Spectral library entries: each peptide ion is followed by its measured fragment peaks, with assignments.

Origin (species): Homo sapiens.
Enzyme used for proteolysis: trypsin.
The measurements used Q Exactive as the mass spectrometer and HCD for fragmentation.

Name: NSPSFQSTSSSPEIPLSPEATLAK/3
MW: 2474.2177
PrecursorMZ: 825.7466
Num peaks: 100
102.055 30 imm(E)
110.071 44
114.062 40
129.102 89 y1-H2O
130.086 46 y1-NH3
147.113 79 y1
157.060 21
158.092 76
174.087 33 a2
183.149 148 internal-IP-CO
185.092 31 internal-SP
186.087 91
199.108 49 internal-PE-CO
200.139 19 y2-H2O
201.123 20 y2-NH3
202.082 44 b2
209.103 32
211.144 114 internal-IP
218.150 123 y2
227.102 216 internal-PE
298.139 29 internal-PEA
298.176 93 internal-PLS
299.171 80
312.192 27
314.133 34 internal-SPE
340.186 64 internal-PEI
365.210 20 y7²⁺
370.208 20
432.282 29 y4
448.240 20
460.219 76 internal-PSFQ
503.318 43 y5
504.789 36 y10-H2O²⁺
513.794 205 y10²⁺
515.224 25 b5-H2O
547.250 27 internal-PSFQS
570.337 18 y11²⁺
581.294 23
583.310 23 internal-PEATLA
595.308 24 internal-PLSPEA
632.359 22 y6
643.282 18 b6-H2O
644.265 31 b6-NH3
661.292 46 b6
670.341 18
676.277 18
678.343 26
696.355 28
717.320 17
729.412 282 y7
732.839 19
733.092 47
733.343 33
748.325 20 b7
750.853 34
779.122 24
779.373 31
791.428 33
796.884 22
809.442 27
816.444 336 y8
819.396 27
821.138 33
821.388 47
831.370 24
849.371 23 b8
873.368 28
880.479 37
891.385 31
907.423 24
907.756 49
909.397 20
918.393 21 b9-H2O
929.528 117 y9
931.102 54
931.435 103
951.113 25
957.432 22
976.789 38
977.121 124
1000.467 46
1000.800 114
1004.469 19
1005.421 22 b10-H2O
1008.571 35 y10-H2O
1026.580 999 y10
1038.502 39
1057.420 18
1074.443 52
1092.457 66 b11-H2O
1110.464 57 b11
1135.489 55
1139.668 42 y11
1248.580 18
1318.556 29 b13-H2O
1319.542 27 b13-NH3
1336.564 96 b13
1365.759 43 y13
1392.132 32
1449.645 18 b14
Confidence: 99%

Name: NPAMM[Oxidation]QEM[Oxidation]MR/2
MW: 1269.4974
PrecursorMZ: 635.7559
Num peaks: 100
101.071 25 imm(Q)
102.055 72 imm(E)
104.053 26 imm(M)
110.071 301
129.102 326
130.086 40
136.076 229
141.102 138
147.112 100
155.092 65
158.092 31 y1-NH3
169.097 241
175.090 37
175.119 374 y1
179.081 34
183.056 31
184.108 132 a2
195.076 226 b2-NH3
207.076 81
207.772 96
212.103 611 b2
217.081 133
224.102 79
226.118 41
229.093 29
245.077 63
248.070 40
249.087 421
249.100 33
262.118 129
265.129 163 b3-H2O
266.112 343 b3-NH3
283.140 352 b3
294.180 32
303.875 81
306.159 80 y2
323.171 65
338.116 91
350.690 37
357.249 30
359.696 27
389.196 34 y3-CH4SO
390.245 88
397.152 27 b4-NH3
414.178 35 b4
422.214 80
429.169 42 y6²⁺
453.193 146 y3
462.269 95
463.273 280
465.208 285
485.151 27
494.688 76 y7²⁺
513.735 999
514.275 75
518.237 35 y4-CH4SO
518.306 124
543.247 25
546.734 386 y9-CH4SO²⁺
554.729 33
557.210 31
565.725 62
569.247 27
572.258 31
578.733 459 y9²⁺
582.235 176 y4
586.731 100
589.342 125
594.752 32
595.242 31
617.265 96
618.728 43
627.304 68
646.296 213 y5-CH4SO
662.305 31
704.300 146
710.294 391 y5
718.380 80
725.347 30
729.334 165
743.360 29
744.365 38
793.330 495 y6-CH4SO
833.417 51
852.352 42
857.328 270 y6
860.373 419
890.430 282
924.371 807 y7-CH4SO
929.408 247
931.411 178
988.366 494 y7
989.487 39
995.408 372 y8-CH4SO
1005.404 32
1022.448 90
1026.460 132
1057.444 25
1059.405 193 y8
1069.382 30
Confidence: 95%

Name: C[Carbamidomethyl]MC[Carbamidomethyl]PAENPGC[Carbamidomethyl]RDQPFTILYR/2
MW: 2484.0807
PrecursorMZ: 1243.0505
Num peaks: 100
115.284 35
116.070 15
129.102 19
133.043 51 a1
136.076 15 imm(Y)
137.167 36
137.223 48
138.113 478
138.120 57
138.152 16
138.169 615
138.175 70
138.224 256
138.231 26
157.108 32 y1-H2O
158.092 20 y1-NH3
160.943 18
175.119 302 y1
207.718 50
216.080 34
264.082 37 a2
292.078 94 b2
303.882 24
309.105 19
310.640 15
310.693 19
310.752 104
310.775 35
310.829 68
310.875 70
310.898 43
311.002 60
311.025 16
321.155 50 y2-NH3
329.127 35 internal-C[Carbamidomethyl]PA
338.182 64 y2
412.183 64 internal-PAEN
424.113 18 a3
434.239 57 y3-NH3
451.266 86 y3
452.108 209 b3
458.170 19 internal-C[Carbamidomethyl]PAE
564.349 53 y4
572.211 39
620.196 29 b5
665.400 60 y5
749.241 85 b6
803.399 16 y13-NH3²⁺
811.907 238 y13²⁺
846.257 33 b7-NH3
860.415 104 y14-NH3²⁺
863.284 65 b7
868.929 530 y14²⁺
892.492 16 y7-NH3
909.517 197 y7
952.371 38 b16-H2O²⁺
961.372 37 b16²⁺
1008.995 72
1017.496 110 y17²⁺
1019.567 50 y8-H2O
1020.552 102 y8-NH3
1037.576 804 y8
1040.532 39
1088.998 38 y18-NH3²⁺
1097.508 20 y18²⁺
1098.008 44 y18²⁺+i
1132.601 114
1134.590 71 y9-H2O
1138.513 19
1139.514 32
1152.599 74 y9
1169.549 15
1189.034 47
1191.040 42
1197.539 280
1212.522 16
1213.035 34
1221.032 156
1225.546 20
1226.024 56
1234.041 231 parent-H2O²⁺
1234.534 999 parent-NH3²⁺
1324.650 35
1333.493 37 b11
1351.504 72
1431.489 30 b12-NH3
1448.514 680 b12
1508.732 40 y12-NH3
1562.768 16
1576.575 107 b13
1605.782 250 y13-NH3
1622.797 16 y13
1719.829 83 y14-NH3
1820.686 17 b15
2016.961 58 y17-NH3
2034.826 16 b17
2147.917 17 b18
2310.961 37 b19
2311.963 64 b19+i
2312.997 35
Confidence: 99%

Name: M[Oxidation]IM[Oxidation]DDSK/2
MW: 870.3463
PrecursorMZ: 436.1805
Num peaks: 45
100.600 83
110.071 132
113.251 77
113.610 70
125.097 81
125.318 71
129.102 990 y1-H2O
130.086 321 y1-NH3
141.601 79
147.112 317 y1
149.603 81
156.704 68
169.133 186
175.119 659
183.055 734
207.730 206
207.742 179
216.134 87 y2-H2O
233.131 536 a2
234.145 999 y2
273.677 75
287.477 78
299.641 116
303.882 261
304.708 83
313.637 448
335.655 345
349.172 116 y3
358.213 113
367.222 81
372.181 127
377.184 86
404.180 135 parent-CH4SO²⁺
404.228 116
406.248 96
415.253 366
427.260 147
427.750 866
464.199 91 y4
501.165 96
547.235 169 y5-CH4SO
611.232 421 y5
670.300 124
697.409 114
734.304 121
Confidence: 99%

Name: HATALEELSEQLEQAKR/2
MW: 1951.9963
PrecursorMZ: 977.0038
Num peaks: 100
108.553 139
108.609 81
110.071 416 imm(H)
129.102 261
130.086 63
136.075 327
147.112 235
175.119 352 y1
181.108 272 a2
185.091 57
185.165 147
209.103 999 b2
213.160 138
217.081 139 internal-SE
226.154 138
244.165 845
248.114 106
248.160 89
303.213 73 y2
310.150 203 b3
328.186 130
363.176 104 b4-H2O
374.249 72 y3
381.187 255 b4
429.234 181
466.276 112 a5
494.271 337 b5
502.308 204 y4
595.308 70
623.313 234 b6
631.349 146 y5
669.901 215
670.402 730
713.920 90
734.342 59 b7-H2O
744.433 140 y6
752.355 297 b7
761.943 70
762.444 247
812.967 140
814.426 119
863.947 65 y15-H2O²⁺
865.439 267 b8
872.491 194 y7
872.956 237 y15²⁺
879.909 82
908.473 161 y16²⁺
940.484 65
952.470 77 b9
958.992 76
959.491 150
967.552 80
967.995 834 parent-H2O²⁺
989.453 136
1001.535 264 y8
1038.980 93
1063.496 69 b10-H2O
1081.512 69 b10
1088.566 710 y9
1095.992 99
1096.496 348
1161.017 136
1189.530 61
1196.584 112
1197.542 66
1201.650 470 y10
1202.521 178
1202.672 116
1203.038 143
1209.560 89 b11
1211.540 191
1228.586 97
1242.750 104
1270.565 80
1279.077 238
1282.678 115
1284.069 74
1292.581 87
1293.074 353
1320.103 86
1322.655 58 b12
1328.611 604
1330.692 525 y11
1334.096 71
1338.798 174
1339.796 423
1342.606 398
1426.827 115
1441.720 62 y12-H2O
1451.695 60 b13
1459.736 682 y12
1522.884 101
1523.885 384
1572.821 400 y13
1643.856 383 y14
1726.906 100 y15-H2O
1727.878 74 y15-NH3
1744.904 715 y15
1778.879 56 b16
1815.935 141 y16
Confidence: 99%

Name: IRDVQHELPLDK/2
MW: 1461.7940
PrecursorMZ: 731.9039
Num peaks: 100
102.055 28 imm(E)
110.071 194 imm(H)
115.087 31
120.081 106
129.102 598 y1-H2O
130.086 131 y1-NH3
136.075 95
147.112 248 y1
159.091 43
169.097 35
171.112 39
175.119 126
183.149 121 internal-LP-CO
186.123 243
201.123 35
208.173 85
208.185 50
211.143 44 internal-LP
226.118 42
226.154 47
228.170 40
240.135 42
244.129 35 y2-H2O
244.165 45
246.181 95
258.145 44
262.139 352 y2
288.202 30
303.867 34
303.883 57
316.212 42
326.170 254 internal-PLD
344.180 34
344.237 40
353.217 53
354.221 121
355.160 41
360.267 111
371.228 55
372.231 115
375.203 39 b6²⁺
385.217 32 b3
385.242 44
386.246 110
397.272 28
414.278 35
425.728 53
430.191 33
439.254 40 internal-LPLD
439.726 355 b7²⁺
454.266 52 y4-H2O
457.319 138
467.304 50
468.306 58
471.298 44
472.238 50
472.275 979 y4
482.270 104
484.314 52
485.316 189
486.317 327
496.268 393 b8²⁺
544.794 118 b9²⁺
557.388 30
560.380 33
561.386 39
568.308 35
585.360 121 y5
601.335 57 b10²⁺
612.347 125 b5
618.286 44
637.403 219
658.850 279 b11²⁺
667.857 36
697.277 105
703.374 106
713.359 126
714.301 96
714.406 32 y6
715.285 31
722.898 99 parent-H2O²⁺
725.699 109
738.448 51
749.400 217 b6
780.398 48
850.451 46 a7
851.533 43
878.443 672 b7
894.425 115
929.485 37
963.532 284 a8
966.971 48
989.972 42
991.528 999 b8
1035.654 45
1138.456 34
1193.612 38 y10
1201.666 141 b10
1277.781 54
1316.689 162 b11
Confidence: 99%